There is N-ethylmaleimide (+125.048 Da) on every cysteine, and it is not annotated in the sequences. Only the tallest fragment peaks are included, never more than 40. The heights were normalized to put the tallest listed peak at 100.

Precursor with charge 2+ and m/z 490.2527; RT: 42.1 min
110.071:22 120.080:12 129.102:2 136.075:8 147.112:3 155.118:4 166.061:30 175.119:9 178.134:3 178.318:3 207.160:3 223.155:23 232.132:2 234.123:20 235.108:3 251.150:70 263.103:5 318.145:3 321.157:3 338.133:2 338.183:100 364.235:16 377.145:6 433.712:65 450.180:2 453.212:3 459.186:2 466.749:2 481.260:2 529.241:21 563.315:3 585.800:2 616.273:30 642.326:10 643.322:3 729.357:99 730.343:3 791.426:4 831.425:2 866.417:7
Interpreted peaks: {"110.071": "immonium H", "136.075": "immonium Y", "175.119": "y1", "223.155": "a2", "251.150": "b2", "321.157": "y2-NH3", "338.183": "y2", "364.235": "b3", "433.712": "y6(2+)", "453.212": "y3", "529.241": "int(HLYD)", "616.273": "y4", "642.326": "b5", "729.357": "y5", "866.417": "y6"}
Ranked matches: {"IHLYDYR": 0.99}
Modified residues: none
Formula: C46H66N12O12
Precursor mass error: -1.5 ppm
Explained intensity: 79%
Backbone bonds with an ion: 6 of 6
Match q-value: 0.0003
Termini: one end was not made by the enzyme
Residues whose order the peaks leave open: none

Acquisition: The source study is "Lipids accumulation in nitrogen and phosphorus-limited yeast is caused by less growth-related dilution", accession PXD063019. Species in the dataset: Yarrowia lipolytica and Rhodotorula toruloides. Recorded for this sample: strain: IFO0880; material: cells; method: label-free data-dependent acquisition, Orbitrap Fusion Lumos. The proteins were cleaved with trypsin. Fragmented using HCD.